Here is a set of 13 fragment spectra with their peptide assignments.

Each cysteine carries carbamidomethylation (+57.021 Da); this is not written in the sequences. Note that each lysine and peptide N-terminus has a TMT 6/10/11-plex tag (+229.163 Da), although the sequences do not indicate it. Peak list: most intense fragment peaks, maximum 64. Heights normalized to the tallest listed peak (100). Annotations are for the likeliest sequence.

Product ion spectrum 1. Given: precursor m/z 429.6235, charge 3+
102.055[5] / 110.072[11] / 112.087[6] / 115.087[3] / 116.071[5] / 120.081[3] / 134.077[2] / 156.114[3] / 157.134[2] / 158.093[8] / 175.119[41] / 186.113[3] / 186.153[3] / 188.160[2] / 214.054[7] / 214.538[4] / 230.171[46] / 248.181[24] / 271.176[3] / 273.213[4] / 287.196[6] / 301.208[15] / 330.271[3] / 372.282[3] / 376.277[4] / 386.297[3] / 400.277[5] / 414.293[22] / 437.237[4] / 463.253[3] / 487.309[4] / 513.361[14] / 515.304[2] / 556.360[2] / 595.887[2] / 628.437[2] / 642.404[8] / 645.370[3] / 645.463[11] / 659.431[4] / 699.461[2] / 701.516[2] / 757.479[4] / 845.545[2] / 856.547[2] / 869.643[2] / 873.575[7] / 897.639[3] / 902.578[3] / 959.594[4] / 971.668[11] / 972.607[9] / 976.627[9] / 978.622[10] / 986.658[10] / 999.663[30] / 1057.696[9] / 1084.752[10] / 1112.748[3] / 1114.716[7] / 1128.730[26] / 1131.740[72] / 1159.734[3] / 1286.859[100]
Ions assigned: 1286.86 = precursor | 230.17 = whole tag | 175.12 = y1 | 999.66 = b5 | 414.29 = b2 | 301.21 = b1 | 513.36 = b3 | 971.67 = a5 | 645.46 = y3 | 986.66 = y6 | 1084.75 = a6 | 642.40 = b4 | 158.09 = y1-NH3 | 873.58 = y5 | 112.09 = imm. R-NH3 | 102.06 = imm. E | 273.21 = a1 | 757.48 = y4-NH3 | 386.30 = a2 | 1112.75 = b6 | 271.18 = y2-NH3 | 628.44 = y3-NH3 | 856.55 = y5-NH3 | 699.46 = int. IVEK
Possible peptides:
1) AIVEKLR | 98%
Chemical formula: C53[13C]8H109N13[15N]2O14
Error: -0.1 ppm
Precursor neutral mass: 1285.849 Da

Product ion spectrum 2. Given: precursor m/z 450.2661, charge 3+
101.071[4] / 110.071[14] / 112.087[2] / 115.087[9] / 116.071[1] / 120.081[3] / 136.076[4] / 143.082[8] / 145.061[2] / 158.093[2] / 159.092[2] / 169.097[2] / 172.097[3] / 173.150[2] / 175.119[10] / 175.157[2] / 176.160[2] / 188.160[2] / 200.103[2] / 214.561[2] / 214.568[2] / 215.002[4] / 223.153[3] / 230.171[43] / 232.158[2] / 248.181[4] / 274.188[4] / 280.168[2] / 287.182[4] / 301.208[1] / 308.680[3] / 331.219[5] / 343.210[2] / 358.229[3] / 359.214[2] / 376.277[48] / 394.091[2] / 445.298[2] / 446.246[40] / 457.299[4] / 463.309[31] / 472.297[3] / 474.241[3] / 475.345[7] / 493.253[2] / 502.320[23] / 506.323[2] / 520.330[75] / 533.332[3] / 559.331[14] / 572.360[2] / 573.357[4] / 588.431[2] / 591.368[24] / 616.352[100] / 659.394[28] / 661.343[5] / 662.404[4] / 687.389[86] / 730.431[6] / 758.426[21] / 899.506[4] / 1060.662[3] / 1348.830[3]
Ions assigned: 616.35 = b4 | 687.39 = b5 | 520.33 = y3 | 376.28 = y1 | 230.17 = whole tag | 446.25 = b2 | 463.31 = y2 | 659.39 = a5 | 591.37 = y4 | 502.32 = y3-H2O | 758.43 = b6 | 559.33 = b3 | 115.09 = int. AA-CO | 143.08 = int. AA | 730.43 = a6 | 331.22 = b1 | 662.40 = y5 | 573.36 = y4-H2O | 287.18 = y4-H2O(2+) | 223.15 = y2-H2O(2+) | 232.16 = y2(2+) | 145.06 = int. GS | 445.30 = y2-H2O | 200.10 = int. GAA
Possible peptides:
1) TDLGAAAGSK | 99%
Chemical formula: C52[13C]8H103N13[15N]2O19
Error: +0.1 ppm
Precursor neutral mass: 1347.776 Da

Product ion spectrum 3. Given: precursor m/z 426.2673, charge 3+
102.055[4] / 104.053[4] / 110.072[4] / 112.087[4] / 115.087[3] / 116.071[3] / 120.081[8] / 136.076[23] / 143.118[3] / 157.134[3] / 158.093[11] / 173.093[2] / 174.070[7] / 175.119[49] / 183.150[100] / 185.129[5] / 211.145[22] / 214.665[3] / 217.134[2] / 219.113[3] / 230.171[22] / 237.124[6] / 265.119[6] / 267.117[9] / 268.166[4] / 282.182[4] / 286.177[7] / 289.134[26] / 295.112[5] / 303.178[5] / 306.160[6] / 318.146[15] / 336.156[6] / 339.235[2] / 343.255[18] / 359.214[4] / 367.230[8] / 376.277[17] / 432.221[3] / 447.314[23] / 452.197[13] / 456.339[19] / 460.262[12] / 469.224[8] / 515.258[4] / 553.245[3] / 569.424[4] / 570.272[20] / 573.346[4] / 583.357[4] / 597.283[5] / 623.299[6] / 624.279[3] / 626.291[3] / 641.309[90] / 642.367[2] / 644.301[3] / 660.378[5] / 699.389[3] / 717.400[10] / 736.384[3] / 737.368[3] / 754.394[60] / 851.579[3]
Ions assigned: 447.31 = y2 | 230.17 = whole tag | 376.28 = y1 | 460.26 = b2 | 717.40 = b5 | 660.38 = b4 | 359.21 = b1 | 573.35 = b3 | 102.06 = imm. E | 699.39 = b5-H2O | 642.37 = b4-H2O
Possible peptides:
1) ETLSGLAK | 90%
Chemical formula: C51[13C]8H103N11[15N]2O17
Error: -0.3 ppm
Precursor neutral mass: 1275.780 Da

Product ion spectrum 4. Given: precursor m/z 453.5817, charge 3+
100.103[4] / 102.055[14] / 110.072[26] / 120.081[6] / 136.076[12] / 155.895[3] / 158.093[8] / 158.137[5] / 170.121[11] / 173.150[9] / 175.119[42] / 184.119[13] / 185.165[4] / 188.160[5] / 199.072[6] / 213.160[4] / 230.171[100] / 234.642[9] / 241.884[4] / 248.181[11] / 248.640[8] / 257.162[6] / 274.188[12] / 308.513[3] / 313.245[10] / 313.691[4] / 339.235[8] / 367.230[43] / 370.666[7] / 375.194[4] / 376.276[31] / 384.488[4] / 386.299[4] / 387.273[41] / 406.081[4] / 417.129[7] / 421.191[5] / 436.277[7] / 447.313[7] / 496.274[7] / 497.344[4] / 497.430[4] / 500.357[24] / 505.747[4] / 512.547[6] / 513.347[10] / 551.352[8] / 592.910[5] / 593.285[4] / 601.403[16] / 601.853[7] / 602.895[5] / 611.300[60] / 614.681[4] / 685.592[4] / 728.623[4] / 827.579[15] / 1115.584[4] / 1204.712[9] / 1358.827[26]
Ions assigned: 230.17 = whole tag | 611.30 = b3 | 367.23 = b1 | 175.12 = y1 | 387.27 = y3 | 110.07 = imm. H | 500.36 = y4 | 601.40 = y5 | 102.06 = imm. E | 184.12 = b1(2+) | 274.19 = y2 | 339.24 = a1 | 158.09 = y1-NH3 | 248.64 = b2(2+) | 496.27 = b2 | 370.67 = b4-H2O(2+) | 257.16 = y2-NH3 | 421.19 = b5-H2O(2+) | 185.17 = int. LV-CO | 593.29 = b3-H2O | 213.16 = int. LV
Possible peptides:
1) HEDM(ox)TLLVR | 99%
Chemical formula: C55[13C]4H100N15[15N]O18S
Error: +0.4 ppm
Precursor neutral mass: 1357.723 Da

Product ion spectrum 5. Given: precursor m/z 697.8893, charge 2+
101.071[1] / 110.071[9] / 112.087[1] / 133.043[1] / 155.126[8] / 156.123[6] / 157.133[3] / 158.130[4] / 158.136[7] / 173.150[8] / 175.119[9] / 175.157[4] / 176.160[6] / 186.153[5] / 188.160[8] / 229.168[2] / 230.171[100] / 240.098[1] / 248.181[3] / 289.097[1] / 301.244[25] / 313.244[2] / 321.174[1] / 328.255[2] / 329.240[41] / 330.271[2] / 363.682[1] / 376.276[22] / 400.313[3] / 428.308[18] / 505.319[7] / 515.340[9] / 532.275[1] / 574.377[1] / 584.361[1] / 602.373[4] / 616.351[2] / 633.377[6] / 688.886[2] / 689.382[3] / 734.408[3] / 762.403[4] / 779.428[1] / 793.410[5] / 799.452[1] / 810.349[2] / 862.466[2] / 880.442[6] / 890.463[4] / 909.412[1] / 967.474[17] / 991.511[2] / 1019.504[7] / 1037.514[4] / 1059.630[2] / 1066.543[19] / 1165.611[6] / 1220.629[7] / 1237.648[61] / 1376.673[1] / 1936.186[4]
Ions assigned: 230.17 = whole tag | 329.24 = b1 | 301.24 = a1 | 376.28 = y1 | 1066.54 = y7 | 428.31 = b2 | 967.47 = y6 | 515.34 = b3 | 505.32 = y2 | 1019.50 = b7 | 880.44 = y5 | 633.38 = y3 | 793.41 = y4 | 762.40 = b5 | 890.46 = b6 | 602.37 = b4 | 400.31 = a2 | 689.38 = precursor-NH3(2+) | 734.41 = a5 | 991.51 = a7 | 688.89 = precursor-H2O(2+) | 616.35 = y3-NH3 | 862.47 = a6 | 584.36 = b4-H2O | 101.07 = imm. Q | 574.38 = a4 | 133.04 = imm. C(cam) | 289.10 = int. CQ
Possible peptides:
1) VVSSCQEK | 99%
Chemical formula: C53[13C]8H105N13[15N]2O19S
Error: -0.0 ppm
Precursor neutral mass: 1393.764 Da

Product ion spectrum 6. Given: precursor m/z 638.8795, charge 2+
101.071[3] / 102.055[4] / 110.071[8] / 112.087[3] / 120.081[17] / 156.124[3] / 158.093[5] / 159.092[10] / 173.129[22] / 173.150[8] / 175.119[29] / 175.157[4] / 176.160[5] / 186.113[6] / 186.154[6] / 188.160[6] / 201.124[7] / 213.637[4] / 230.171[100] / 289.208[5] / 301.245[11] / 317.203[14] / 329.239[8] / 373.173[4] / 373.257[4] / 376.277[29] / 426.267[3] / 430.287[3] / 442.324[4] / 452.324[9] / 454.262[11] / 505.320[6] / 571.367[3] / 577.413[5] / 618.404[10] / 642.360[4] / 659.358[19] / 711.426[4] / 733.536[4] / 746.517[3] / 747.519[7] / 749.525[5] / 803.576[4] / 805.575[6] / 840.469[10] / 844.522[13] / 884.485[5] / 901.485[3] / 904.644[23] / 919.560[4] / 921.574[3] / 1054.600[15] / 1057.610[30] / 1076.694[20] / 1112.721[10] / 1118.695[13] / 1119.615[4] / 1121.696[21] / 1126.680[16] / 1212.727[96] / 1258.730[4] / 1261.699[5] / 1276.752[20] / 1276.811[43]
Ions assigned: 230.17 = whole tag | 376.28 = y1 | 1276.75 = precursor | 659.36 = b4 | 317.20 = b1 | 618.40 = y3 | 505.32 = y2 | 289.21 = a1 | 102.06 = imm. E | 901.49 = b6 | 430.29 = b2
Possible peptides:
1) SLNDLEK | 90%
Chemical formula: C50[13C]8H99N11[15N]2O18
Error: +0.3 ppm
Precursor neutral mass: 1275.744 Da

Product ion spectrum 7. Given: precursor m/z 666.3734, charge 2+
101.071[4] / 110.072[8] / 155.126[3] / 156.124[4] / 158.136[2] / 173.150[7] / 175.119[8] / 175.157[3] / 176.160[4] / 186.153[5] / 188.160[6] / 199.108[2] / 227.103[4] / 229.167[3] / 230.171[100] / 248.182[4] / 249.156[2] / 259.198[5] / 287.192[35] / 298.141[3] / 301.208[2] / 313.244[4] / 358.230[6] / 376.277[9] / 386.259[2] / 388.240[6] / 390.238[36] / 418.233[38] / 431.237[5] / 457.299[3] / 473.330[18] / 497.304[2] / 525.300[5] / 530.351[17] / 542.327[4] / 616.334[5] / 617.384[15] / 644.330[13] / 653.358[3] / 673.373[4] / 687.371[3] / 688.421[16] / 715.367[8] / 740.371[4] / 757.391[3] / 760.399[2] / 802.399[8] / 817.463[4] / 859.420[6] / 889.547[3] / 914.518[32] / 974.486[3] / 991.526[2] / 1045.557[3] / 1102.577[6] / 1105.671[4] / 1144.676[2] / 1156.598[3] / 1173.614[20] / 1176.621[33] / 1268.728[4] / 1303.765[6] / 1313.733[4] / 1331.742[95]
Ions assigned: 230.17 = whole tag | 1331.74 = precursor | 418.23 = b2 | 390.24 = a2 | 287.19 = b1 | 914.52 = y7 | 473.33 = y2 | 530.35 = y3 | 688.42 = y5 | 617.38 = y4 | 644.33 = b4 | 376.28 = y1 | 715.37 = b5 | 802.40 = b6 | 859.42 = b7 | 259.20 = a1 | 616.33 = a4 | 817.46 = y6 | 298.14 = int. PEA | 687.37 = a5 | 1045.56 = y8
Possible peptides:
1) GMPEASGPK | 99%
Chemical formula: C52[13C]8H100N12[15N]2O17S
Error: +0.1 ppm
Precursor neutral mass: 1330.732 Da

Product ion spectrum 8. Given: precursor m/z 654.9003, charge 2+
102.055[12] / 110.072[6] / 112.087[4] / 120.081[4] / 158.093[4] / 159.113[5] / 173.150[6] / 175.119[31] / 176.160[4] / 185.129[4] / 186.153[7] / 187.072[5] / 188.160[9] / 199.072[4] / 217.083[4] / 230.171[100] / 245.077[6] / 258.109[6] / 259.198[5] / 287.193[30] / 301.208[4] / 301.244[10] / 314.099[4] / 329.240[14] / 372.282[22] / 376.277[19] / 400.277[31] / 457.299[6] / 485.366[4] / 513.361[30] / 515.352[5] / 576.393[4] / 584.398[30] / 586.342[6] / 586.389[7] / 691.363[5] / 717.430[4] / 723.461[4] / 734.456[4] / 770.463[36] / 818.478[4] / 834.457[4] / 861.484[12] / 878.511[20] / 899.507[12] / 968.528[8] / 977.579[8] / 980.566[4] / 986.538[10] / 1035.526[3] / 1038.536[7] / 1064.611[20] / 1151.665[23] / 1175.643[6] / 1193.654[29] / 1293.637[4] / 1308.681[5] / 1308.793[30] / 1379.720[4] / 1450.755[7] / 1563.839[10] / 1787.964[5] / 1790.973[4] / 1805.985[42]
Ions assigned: 230.17 = whole tag | 1308.79 = precursor | 376.28 = y1 | 329.24 = b1 | 102.06 = imm. E | 301.24 = a1 | 457.30 = b2 | 586.34 = b3 | 834.46 = b5 | 120.08 = imm. F | 576.39 = y3 | 980.57 = y6 | 723.46 = y4
Possible peptides:
1) VQEFTVK | 90%
Chemical formula: C55[13C]8H103N11[15N]2O16
Error: +0.4 ppm
Precursor neutral mass: 1307.786 Da

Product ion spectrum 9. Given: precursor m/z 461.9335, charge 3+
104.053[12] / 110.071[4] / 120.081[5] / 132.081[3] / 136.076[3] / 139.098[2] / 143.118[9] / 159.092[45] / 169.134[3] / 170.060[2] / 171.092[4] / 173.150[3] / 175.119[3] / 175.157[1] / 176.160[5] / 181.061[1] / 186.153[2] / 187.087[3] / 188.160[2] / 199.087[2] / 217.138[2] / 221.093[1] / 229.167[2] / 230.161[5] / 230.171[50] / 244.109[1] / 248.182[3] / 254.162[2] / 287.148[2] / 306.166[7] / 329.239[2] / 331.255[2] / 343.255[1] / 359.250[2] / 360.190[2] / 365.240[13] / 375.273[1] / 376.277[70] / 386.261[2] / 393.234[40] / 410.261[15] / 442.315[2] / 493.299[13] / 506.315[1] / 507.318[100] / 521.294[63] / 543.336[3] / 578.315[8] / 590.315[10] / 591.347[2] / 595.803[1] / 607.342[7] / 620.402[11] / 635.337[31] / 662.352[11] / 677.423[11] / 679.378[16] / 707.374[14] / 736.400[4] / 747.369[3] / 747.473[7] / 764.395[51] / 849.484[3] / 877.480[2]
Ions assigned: 507.32 = y2 | 376.28 = y1 | 521.29 = b2 | 764.40 = b4 | 230.17 = whole tag | 159.09 = imm. W | 393.23 = b1 | 679.38 = a3 | 707.37 = b3 | 365.24 = a1 | 493.30 = a2 | 104.05 = imm. M | 620.40 = y3 | 677.42 = y4 | 736.40 = a4 | 849.48 = a5 | 747.37 = b4-NH3 | 136.08 = imm. Y | 877.48 = b5 | 254.16 = y2(2+) | 359.25 = y1-NH3 | 244.11 = int. WG
Possible peptides:
1) YQWGIMK | 99%
Chemical formula: C60[13C]8H104N12[15N]2O14S
Error: +0.0 ppm
Precursor neutral mass: 1382.779 Da

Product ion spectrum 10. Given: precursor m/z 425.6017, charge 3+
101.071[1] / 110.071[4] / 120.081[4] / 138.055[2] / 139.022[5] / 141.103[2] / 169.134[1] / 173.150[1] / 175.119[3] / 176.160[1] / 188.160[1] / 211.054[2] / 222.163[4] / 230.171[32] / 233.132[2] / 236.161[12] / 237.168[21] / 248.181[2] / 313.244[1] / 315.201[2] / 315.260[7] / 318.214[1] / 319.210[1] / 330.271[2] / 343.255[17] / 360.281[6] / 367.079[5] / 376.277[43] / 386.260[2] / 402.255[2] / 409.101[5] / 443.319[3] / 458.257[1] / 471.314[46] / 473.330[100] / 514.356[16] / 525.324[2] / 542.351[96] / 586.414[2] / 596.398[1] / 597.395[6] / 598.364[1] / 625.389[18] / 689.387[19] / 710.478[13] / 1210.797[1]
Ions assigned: 473.33 = y2 | 542.35 = b3 | 471.31 = b2 | 376.28 = y1 | 230.17 = whole tag | 237.17 = y2(2+) | 689.39 = b4 | 625.39 = b4-CH4SO | 343.26 = b1 | 514.36 = a3 | 315.26 = a1 | 443.32 = a2 | 525.32 = b3-NH3 | 586.41 = y3 | 101.07 = imm. Q
Possible peptides:
1) IQAM(ox)IPK | 99%
Chemical formula: C52[13C]8H105N11[15N]2O14S
Error: -0.1 ppm
Precursor neutral mass: 1273.783 Da

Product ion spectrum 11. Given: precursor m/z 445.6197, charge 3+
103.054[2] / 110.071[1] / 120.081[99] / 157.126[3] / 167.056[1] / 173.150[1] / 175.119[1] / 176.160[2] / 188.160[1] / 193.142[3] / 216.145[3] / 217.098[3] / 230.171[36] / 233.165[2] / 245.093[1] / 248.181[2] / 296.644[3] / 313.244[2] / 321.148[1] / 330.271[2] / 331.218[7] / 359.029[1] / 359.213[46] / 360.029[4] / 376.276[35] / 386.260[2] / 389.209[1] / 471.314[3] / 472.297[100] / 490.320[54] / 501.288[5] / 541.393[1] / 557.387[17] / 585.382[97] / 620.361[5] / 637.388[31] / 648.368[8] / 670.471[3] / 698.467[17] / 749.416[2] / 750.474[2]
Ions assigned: 472.30 = b2 | 120.08 = imm. F | 585.38 = b3 | 490.32 = y2 | 359.21 = b1 | 230.17 = whole tag | 376.28 = y1 | 637.39 = y3 | 557.39 = a3 | 698.47 = b4 | 331.22 = a1 | 620.36 = y3-NH3 | 670.47 = a4 | 750.47 = y4
Possible peptides:
1) ELLIFNK | 99%
Chemical formula: C58[13C]8H109N11[15N]2O15
Error: -0.2 ppm
Precursor neutral mass: 1333.837 Da

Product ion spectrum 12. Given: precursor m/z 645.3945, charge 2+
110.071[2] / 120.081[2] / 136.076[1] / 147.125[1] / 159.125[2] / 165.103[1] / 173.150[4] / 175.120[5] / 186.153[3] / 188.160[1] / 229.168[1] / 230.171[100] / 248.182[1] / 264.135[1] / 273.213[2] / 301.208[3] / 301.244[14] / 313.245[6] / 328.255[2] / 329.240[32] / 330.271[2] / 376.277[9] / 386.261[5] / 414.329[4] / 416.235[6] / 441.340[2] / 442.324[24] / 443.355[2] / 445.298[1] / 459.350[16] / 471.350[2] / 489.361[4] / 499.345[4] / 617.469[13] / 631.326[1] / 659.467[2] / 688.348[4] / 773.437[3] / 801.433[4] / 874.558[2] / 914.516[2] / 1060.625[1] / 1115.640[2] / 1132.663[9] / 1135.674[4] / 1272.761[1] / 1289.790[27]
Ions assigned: 230.17 = whole tag | 1289.79 = precursor | 376.28 = y1 | 416.24 = b2 | 489.36 = y2 | 688.35 = b5 | 801.43 = b6 | 301.21 = b1 | 773.44 = a6 | 874.56 = y6 | 273.21 = a1 | 471.35 = y2-H2O | 914.52 = b7 | 659.47 = y4 | 631.33 = b4
Possible peptides:
1) ADTNGIIK | 90%
Chemical formula: C51[13C]8H102N12[15N]2O17
Error: -0.9 ppm
Precursor neutral mass: 1288.774 Da

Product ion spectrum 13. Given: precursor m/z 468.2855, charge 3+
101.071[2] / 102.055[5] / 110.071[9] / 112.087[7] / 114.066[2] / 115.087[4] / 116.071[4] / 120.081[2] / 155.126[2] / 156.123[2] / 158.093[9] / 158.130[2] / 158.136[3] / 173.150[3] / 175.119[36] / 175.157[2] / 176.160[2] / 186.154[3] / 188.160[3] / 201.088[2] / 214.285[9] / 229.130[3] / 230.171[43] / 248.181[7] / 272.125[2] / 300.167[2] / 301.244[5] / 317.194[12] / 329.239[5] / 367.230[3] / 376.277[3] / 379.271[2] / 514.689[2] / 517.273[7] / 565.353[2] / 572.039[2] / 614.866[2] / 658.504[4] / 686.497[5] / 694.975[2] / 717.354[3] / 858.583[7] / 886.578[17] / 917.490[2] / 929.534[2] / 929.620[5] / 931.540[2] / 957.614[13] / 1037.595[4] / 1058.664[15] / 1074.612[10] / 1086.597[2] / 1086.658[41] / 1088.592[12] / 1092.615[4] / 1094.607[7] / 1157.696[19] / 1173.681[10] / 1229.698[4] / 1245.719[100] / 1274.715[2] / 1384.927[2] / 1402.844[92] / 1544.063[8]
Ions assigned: 1402.84 = precursor | 230.17 = whole tag | 1086.66 = b6 | 175.12 = y1 | 1157.70 = b7 | 886.58 = b4 | 1058.66 = a6 | 957.61 = b5 | 317.19 = y3 | 1074.61 = y8 | 158.09 = y1-NH3 | 112.09 = imm. R-NH3 | 858.58 = a4 | 517.27 = y5 | 102.06 = imm. E | 301.24 = a1 | 686.50 = b2 | 329.24 = b1 | 929.62 = a5 | 658.50 = a2 | 717.35 = y7 | 229.13 = y2-NH3 | 272.13 = int. AEA | 300.17 = y3-NH3 | 379.27 = b3(2+) | 614.87 = b8(2+)
Possible peptides:
1) VKAEAEAAR | 99%
Chemical formula: C55[13C]8H109N15[15N]2O18
Error: +0.1 ppm
Precursor neutral mass: 1401.835 Da

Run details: The material is from Homo sapiens. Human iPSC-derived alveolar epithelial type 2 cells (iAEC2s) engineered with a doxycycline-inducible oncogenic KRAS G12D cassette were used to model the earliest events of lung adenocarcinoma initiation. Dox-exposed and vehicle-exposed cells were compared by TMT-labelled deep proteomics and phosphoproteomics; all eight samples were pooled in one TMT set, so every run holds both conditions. Digest: trypsin. The peptides were measured on Q Exactive HF-X. Multiply charged fragments may be listed at their singly charged m/z, since the data were charge-deconvoluted.